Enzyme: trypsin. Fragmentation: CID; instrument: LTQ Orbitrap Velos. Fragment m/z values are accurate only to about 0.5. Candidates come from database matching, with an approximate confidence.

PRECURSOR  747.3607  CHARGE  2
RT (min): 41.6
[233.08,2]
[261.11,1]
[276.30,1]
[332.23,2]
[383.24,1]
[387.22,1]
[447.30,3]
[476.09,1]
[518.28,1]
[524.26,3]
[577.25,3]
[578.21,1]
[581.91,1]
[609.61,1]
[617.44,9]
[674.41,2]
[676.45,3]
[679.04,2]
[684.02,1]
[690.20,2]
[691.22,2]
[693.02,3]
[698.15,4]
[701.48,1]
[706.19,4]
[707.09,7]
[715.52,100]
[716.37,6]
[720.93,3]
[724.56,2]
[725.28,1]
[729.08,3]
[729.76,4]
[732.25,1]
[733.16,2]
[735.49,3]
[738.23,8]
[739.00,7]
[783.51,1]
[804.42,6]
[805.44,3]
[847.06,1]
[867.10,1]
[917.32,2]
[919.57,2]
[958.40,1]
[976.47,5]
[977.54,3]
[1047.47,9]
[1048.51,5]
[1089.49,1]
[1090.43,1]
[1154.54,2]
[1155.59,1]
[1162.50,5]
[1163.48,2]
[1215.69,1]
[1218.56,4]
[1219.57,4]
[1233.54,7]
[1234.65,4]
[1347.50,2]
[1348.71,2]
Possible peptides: no confident match
Observed mass: 1492.707 Da